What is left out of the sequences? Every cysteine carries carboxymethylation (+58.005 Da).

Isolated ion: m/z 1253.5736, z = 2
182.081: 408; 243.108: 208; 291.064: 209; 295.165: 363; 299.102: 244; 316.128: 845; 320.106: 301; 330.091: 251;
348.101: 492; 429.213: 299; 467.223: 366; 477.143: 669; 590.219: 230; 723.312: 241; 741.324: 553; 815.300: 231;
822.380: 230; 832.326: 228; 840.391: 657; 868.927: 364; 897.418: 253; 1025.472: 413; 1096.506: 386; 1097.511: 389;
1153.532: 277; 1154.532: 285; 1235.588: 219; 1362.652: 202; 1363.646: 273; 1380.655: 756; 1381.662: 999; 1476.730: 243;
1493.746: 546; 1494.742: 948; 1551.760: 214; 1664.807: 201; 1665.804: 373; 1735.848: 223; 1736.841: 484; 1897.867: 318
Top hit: ECISIHVGQAGVQIGNACWELY
Probability correct: 99%
Modified residues: only the fixed ones
Formula: C109H164N28O36S2
Error: +0.9 ppm
Cleavages seen: 13 of 21
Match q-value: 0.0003
Neutral mass: 2505.133 Da
Residues whose order the peaks leave open: E1-C2, I3-H6, V12-Q13, G15-N16, C18-E20
Matched peaks:
182.081,y1
295.165,y2
291.064,b2
741.324,b6
840.391,b7
897.418,b8
1025.472,b9
1096.506,b10
1153.532,b11
1380.655,b13
1493.746,b14
1664.807,b16
1735.848,b17
723.312,b6-H2O
822.380,b7-H2O
1362.652,b13-H2O
1154.532,b21-NH3^2
243.108,internal GNA
316.128,internal WE
320.106,internal CW-CO
348.101,internal CW
429.213,internal WEL
477.143,internal CWE
1097.511,b10 M+1
1363.646,b13-H2O M+1
1381.662,b13 M+1
1494.742,b14 M+1
1665.804,b16 M+1

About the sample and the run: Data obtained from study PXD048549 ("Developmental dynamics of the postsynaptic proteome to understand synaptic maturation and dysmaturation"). Organisms in this study: Callithrix jacchus and Mus musculus. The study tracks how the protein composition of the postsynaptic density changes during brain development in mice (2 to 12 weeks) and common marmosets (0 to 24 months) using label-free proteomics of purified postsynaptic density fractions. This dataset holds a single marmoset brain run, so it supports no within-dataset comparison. Sample details: health: normal; time: adult; extract: postsynaptic density fraction. The sample was digested using trypsin. Instrument: Q Exactive HF-X; fragmentation: HCD.